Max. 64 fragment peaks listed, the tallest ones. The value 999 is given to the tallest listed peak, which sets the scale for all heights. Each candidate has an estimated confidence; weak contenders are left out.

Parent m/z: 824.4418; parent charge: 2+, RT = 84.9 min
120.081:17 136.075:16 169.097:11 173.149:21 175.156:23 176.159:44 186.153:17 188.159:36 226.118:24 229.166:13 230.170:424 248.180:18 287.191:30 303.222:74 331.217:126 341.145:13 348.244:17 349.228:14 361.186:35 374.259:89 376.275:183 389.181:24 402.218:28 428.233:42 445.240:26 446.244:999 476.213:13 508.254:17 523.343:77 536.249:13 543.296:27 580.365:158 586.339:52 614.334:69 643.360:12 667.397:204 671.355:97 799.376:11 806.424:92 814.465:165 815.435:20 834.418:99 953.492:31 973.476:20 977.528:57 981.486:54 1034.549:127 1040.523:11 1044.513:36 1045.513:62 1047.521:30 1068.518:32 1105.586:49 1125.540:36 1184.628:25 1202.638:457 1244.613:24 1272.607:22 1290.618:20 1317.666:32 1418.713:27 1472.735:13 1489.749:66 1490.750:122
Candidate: (tmt)-TDPAGYFSGFK(tmt) (confident, 99%)
Calculated monoisotopic mass: 1646.8710 Da
Precursor error: -1.2 ppm
Intensity explained: 82%
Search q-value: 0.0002
Protein: Proteasome subunit alpha type-6 (Prosalpha1, Q9XZJ4)
Location: 154-164
Precursor neutral mass: 1646.869 Da
Order not fixed by the main ion series: none
Fragment assignments:
120.081 17 imm F
136.075 16 imm Y
169.097 11 internal PA
173.149 21 n/a
175.156 23 n/a
176.159 44 n/a
186.153 17 n/a
188.159 36 n/a
226.118 24 internal PAG
229.166 13 n/a
230.170 424 whole tag
248.180 18 n/a
287.191 30 n/a
303.222 74 a1
331.217 126 b1
341.145 13 internal DPAG
348.244 17 n/a
349.228 14 n/a
361.186 35 n/a
374.259 89 n/a
376.275 183 y1
389.181 24 internal PAGY
402.218 28 n/a
428.233 42 b2-H2O
445.240 26 n/a
446.244 999 b2
476.213 13 n/a
508.254 17 n/a
523.343 77 y2
536.249 13 internal PAGYF
543.296 27 b3
580.365 158 y3
586.339 52 a4
614.334 69 b4
643.360 12 a5
667.397 204 y4
671.355 97 b5
799.376 11 n/a
806.424 92 a6
814.465 165 y5
815.435 20 p-H2O²⁺
834.418 99 b6
953.492 31 a7
973.476 20 n/a
977.528 57 y6
981.486 54 b7
1034.549 127 y7
1040.523 11 a8
1044.513 36 n/a
1045.513 62 n/a
1047.521 30 n/a
1068.518 32 b8
1105.586 49 y8
1125.540 36 b9
1184.628 25 y9-H2O
1202.638 457 y9
1244.613 24 a10
1272.607 22 b10
1290.618 20 n/a
1317.666 32 y10
1418.713 27 n/a
1472.735 13 n/a
1489.749 66 n/a
1490.750 122 n/a

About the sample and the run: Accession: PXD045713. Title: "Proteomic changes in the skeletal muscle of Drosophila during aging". Sampled organism(s): Drosophila melanogaster. The sample: run type: fraction series; strain: w1118; material: thorax (skeletal muscle), male; mixed conditions: age 1 week and 8 weeks; fraction: 1. The digestion used trypsin. Fragmentation: HCD; instrument: Orbitrap Fusion.